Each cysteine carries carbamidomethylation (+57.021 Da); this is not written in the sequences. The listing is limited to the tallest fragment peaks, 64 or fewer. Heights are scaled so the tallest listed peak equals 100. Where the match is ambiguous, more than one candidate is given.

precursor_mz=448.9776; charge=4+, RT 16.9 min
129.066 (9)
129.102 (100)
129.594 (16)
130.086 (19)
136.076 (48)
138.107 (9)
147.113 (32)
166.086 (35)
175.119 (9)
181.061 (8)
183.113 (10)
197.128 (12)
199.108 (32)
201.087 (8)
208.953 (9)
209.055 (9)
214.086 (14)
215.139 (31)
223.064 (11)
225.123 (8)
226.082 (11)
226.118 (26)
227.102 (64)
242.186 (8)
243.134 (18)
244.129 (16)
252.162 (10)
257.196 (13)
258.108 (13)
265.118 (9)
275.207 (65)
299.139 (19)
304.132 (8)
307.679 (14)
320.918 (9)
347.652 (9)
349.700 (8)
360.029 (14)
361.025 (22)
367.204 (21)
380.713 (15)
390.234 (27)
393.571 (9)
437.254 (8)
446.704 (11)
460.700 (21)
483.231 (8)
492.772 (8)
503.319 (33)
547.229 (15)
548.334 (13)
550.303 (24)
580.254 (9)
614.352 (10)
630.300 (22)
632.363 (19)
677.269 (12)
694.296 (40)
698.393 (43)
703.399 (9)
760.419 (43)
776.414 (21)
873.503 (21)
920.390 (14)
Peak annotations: {"y1": 147.113, "y2": 275.207, "y2^2": 138.107, "y3": 390.234, "y4": 503.319, "y4^2": 252.162, "y5": 632.363, "y6": 703.399, "y7": 760.419, "y7^2": 380.713, "y8": 873.503, "y8^2": 437.254, "y10^2": 550.303, "y10^3": 367.204, "b4": 580.254, "b5": 694.296, "b5^2": 347.652, "b7": 920.390, "b7^2": 460.700, "y1-18": 129.102, "y1-17": 130.086, "y2-18": 257.196, "y2-17^2": 129.594, "y5-18": 614.352, "y5-18^2": 307.679, "y9-18^2": 492.772, "b5-64": 630.300, "b5-17": 677.269, "int. GA": 129.066, "int. PE-28": 199.108, "int. AE": 201.087, "int. EI-28": 215.139, "int. EI-18": 225.123, "int. PE": 227.102, "int. EI": 243.134, "int. DK": 244.129, "int. GAE": 258.108, "int. M[Oxidation]REN": 547.229}
Best hit: FM[Oxidation]RENPEIGAELDKK, 99%
Modifications: oxidation on M2
Elemental formula: C77H125N21O26S
Monoisotopic mass: 1791.8825 Da
Error: -0.7 ppm
Share of listed intensity explained: 68%
Protein: Protein RecA (recA, B6ENH8)
Organism: Aliivibrio salmonicida
Measured neutral mass: 1791.881 Da
Order not fixed by the main ion series: F1-E4, P6-E7

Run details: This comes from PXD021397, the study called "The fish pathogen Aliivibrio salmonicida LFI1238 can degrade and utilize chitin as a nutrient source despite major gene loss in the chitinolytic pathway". The specimen is from Aliivibrio salmonicida LFI1238. The study tests whether the fish pathogen Aliivibrio salmonicida LFI1238 can degrade and use chitin despite gene decay in its chitinolytic pathway. Proteomics was done on cultures grown on beta-chitin as the sole carbon source, split into supernatant, cell pellet and substrate-bound fractions, to detect the chitinase and lytic polysaccharide monooxygenases. Sample details: strain: LFI1238; medium: minimal medium with 1% beta-chitin as sole carbon source; time: mid-exponential phase. Protease for the digest: trypsin. Mass spectrometer: Q Exactive. Fragmentation method: HCD.